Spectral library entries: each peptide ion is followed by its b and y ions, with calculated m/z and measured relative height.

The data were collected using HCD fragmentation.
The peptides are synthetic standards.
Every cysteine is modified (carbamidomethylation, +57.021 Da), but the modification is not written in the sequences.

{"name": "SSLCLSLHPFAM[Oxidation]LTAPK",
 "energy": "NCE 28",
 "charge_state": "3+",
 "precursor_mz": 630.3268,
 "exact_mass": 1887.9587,
 "peaks": {"147.113": [52, "y1"], "175.071": [159, "b2"], "244.166": [154, "y2"], "288.155": [34, "b3"], "315.203": [33, "y3"], "448.186": [41, "b4"], "496.268": [116, "y9++"], "564.797": [87, "y10++"], "621.339": [84, "y11++"], "664.855": [316, "y12++"], "676.370": [26, "y6"], "721.397": [586, "y13++"], "801.413": [999, "y14++"], "857.955": [376, "y15++"], "901.471": [41, "y16++"], "991.528": [257, "y9"], "1128.587": [41, "y10"]}}

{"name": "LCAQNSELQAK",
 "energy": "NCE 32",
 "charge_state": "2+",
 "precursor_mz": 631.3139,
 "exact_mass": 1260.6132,
 "peaks": {"147.113": [101, "y1"], "218.150": [183, "y2"], "274.122": [556, "b2"], "345.159": [117, "b3"], "346.208": [158, "y3"], "459.238": [14, "y8++"], "459.293": [194, "y4"], "473.218": [35, "b4"], "574.772": [121, "y10++"], "587.261": [16, "b5"], "588.335": [85, "y5"], "675.367": [225, "y6"], "789.410": [467, "y7"], "803.335": [24, "b7"], "917.469": [289, "y8"], "988.506": [999, "y9"], "1148.536": [110, "y10"]}}

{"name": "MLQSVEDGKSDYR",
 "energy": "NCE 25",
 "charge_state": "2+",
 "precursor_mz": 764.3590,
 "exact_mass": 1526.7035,
 "peaks": {"175.119": [30, "y1"], "245.132": [96, "b2"], "338.182": [999, "y2"], "373.190": [145, "b3"], "453.209": [25, "y3"], "460.222": [78, "b4"], "534.751": [7, "y9++"], "540.241": [91, "y4"], "559.291": [37, "b5"], "578.267": [66, "y10++"], "642.297": [427, "y11++"], "668.336": [20, "y5"], "688.333": [30, "b6"], "698.839": [126, "y12++"], "725.358": [192, "y6"], "803.360": [75, "b7"], "840.385": [157, "y7"], "969.427": [424, "y8"], "988.477": [28, "b9"], "1068.496": [124, "y9"], "1155.528": [296, "y10"], "1190.536": [651, "b11"], "1283.586": [69, "y11"], "1353.599": [9, "b12"]}}

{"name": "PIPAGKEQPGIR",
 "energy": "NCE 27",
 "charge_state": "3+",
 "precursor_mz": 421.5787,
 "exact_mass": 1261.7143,
 "peaks": {"175.119": [37, "y1"], "211.144": [114, "b2"], "414.240": [28, "y7++"], "442.277": [74, "y4"], "442.751": [84, "y8++"], "478.270": [116, "y9++"], "526.796": [999, "y10++"], "570.336": [52, "y5"], "699.378": [84, "y6"], "827.473": [13, "y7"], "884.495": [72, "y8"], "955.532": [27, "y9"]}}

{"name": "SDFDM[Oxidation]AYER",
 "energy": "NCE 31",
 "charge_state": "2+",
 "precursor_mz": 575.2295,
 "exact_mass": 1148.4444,
 "peaks": {"175.119": [387, "y1"], "203.066": [505, "b2"], "304.162": [285, "y2"], "343.152": [82, "y5++"], "350.135": [61, "b3"], "400.666": [45, "y6++"], "465.162": [110, "b4"], "467.225": [532, "y3"], "474.200": [168, "y7++"], "538.262": [935, "y4"], "612.197": [14, "b5"], "683.234": [16, "b6"], "685.297": [677, "y5"], "800.324": [999, "y6"], "947.393": [412, "y7"], "1062.420": [42, "y8"]}}

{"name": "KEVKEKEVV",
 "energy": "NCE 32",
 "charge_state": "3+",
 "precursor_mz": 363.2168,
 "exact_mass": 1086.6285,
 "peaks": {"118.086": [999, "y1"], "217.155": [115, "y2"], "258.145": [241, "b2"], "357.213": [360, "b3"], "436.248": [65, "b7++"], "474.292": [101, "y4"], "485.782": [59, "b8++"], "614.351": [412, "b5"], "731.430": [74, "y6"], "871.488": [68, "b7"]}}

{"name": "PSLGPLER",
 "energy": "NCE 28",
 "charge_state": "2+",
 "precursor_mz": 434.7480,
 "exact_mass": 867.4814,
 "peaks": {"175.119": [88, "y1"], "185.092": [491, "b2"], "257.653": [42, "y4++"], "286.164": [14, "y5++"], "298.176": [95, "b3"], "304.162": [13, "y2"], "342.706": [33, "y6++"], "355.198": [80, "b4"], "386.222": [13, "y7++"], "417.246": [20, "y3"], "452.250": [4, "b5"], "514.298": [300, "y4"], "571.320": [880, "y5"], "684.404": [808, "y6"], "694.377": [19, "b7"], "771.436": [999, "y7"]}}

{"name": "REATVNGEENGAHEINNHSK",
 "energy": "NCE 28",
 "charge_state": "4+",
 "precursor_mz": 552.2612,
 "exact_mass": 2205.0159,
 "peaks": {"147.113": [14, "y1"], "229.622": [34, "b4++"], "234.145": [35, "y2"], "279.156": [23, "b5++"], "286.151": [22, "b2"], "336.177": [38, "b6++"], "357.188": [105, "b3"], "364.688": [77, "b7++"], "371.204": [18, "y3"], "407.530": [24, "y11+++"], "429.209": [15, "b8++"], "450.545": [20, "y12+++"], "458.236": [999, "b4"], "489.741": [52, "y8++"], "493.559": [25, "y13+++"], "512.566": [56, "y14+++"], "550.580": [108, "y15+++"], "553.771": [197, "y10++"], "557.304": [877, "b5"], "599.290": [55, "y5"], "610.792": [400, "y11++"], "658.300": [33, "b18+++"], "671.347": [156, "b6"], "675.313": [781, "y12++"], "728.369": [130, "b7"], "739.835": [184, "y13++"], "768.345": [753, "y14++"], "825.367": [556, "y15++"], "841.416": [77, "y7"], "857.411": [47, "b8"], "978.475": [32, "y8"]}}

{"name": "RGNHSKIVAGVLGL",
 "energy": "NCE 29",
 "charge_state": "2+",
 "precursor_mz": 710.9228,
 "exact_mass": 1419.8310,
 "peaks": {"132.102": [47, "y1"], "189.123": [42, "y2"], "302.207": [122, "y3"], "328.173": [25, "b3"], "446.759": [51, "b8++"], "465.232": [76, "b4"], "482.278": [97, "b9++"], "510.789": [344, "b10++"], "529.334": [22, "y6"], "552.264": [33, "b5"], "560.323": [999, "b11++"], "616.865": [541, "b12++"], "645.375": [226, "b13++"], "680.359": [92, "b6"], "793.443": [109, "b7"], "892.511": [148, "b8"], "963.548": [126, "b9"], "1020.570": [61, "b10"], "1119.638": [160, "b11"]}}

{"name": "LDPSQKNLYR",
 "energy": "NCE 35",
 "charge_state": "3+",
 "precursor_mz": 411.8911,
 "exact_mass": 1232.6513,
 "peaks": {"175.119": [664, "y1"], "229.118": [318, "b2"], "338.182": [316, "y2"], "347.206": [53, "y5++"], "451.266": [286, "y3"], "454.751": [483, "y7++"], "503.277": [999, "y8++"], "530.277": [49, "b9++"], "560.791": [52, "y9++"], "565.309": [524, "y4"], "693.404": [438, "y5"], "821.463": [221, "y6"], "908.495": [436, "y7"]}}